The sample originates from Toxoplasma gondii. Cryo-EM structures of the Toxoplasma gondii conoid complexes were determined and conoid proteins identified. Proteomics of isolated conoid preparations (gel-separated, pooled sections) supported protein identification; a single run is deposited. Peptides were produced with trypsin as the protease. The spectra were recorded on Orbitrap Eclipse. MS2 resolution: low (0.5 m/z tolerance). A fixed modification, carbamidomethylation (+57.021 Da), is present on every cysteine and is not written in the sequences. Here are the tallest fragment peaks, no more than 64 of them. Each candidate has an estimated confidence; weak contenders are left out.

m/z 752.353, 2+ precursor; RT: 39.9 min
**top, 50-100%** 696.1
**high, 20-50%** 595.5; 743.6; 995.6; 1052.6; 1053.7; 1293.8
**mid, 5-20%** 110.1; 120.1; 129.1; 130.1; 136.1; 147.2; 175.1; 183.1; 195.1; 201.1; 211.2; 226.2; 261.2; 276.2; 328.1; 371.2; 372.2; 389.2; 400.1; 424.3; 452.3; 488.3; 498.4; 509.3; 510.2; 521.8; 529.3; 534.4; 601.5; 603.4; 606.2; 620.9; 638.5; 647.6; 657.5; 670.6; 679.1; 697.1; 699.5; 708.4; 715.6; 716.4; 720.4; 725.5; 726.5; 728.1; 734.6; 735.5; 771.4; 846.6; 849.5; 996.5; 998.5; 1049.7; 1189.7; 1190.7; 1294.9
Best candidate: GSGLHGPENGEFFR, almost certain
Molecular formula: C66H94N20O21 | Theoretical neutral mass: 1502.6902 Da | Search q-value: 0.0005 | From protein: Transmembrane protein (TGME49_247770, A0A125YGP7) | Neutral mass: 1502.691 Da
Ions assigned:
y1	175.1
y8	995.6
y8++	498.4
y9	1052.6
y10	1189.7
y10++	595.5
b5	452.3
b6	509.3
b7	606.2
b9	849.5
y5-NH3	638.5
a5	424.3
precursor-H2O++	743.6
H immonium	110.1
F immonium	120.1
y8 isotope	996.5
y9 isotope	1053.7
y10 isotope	1190.7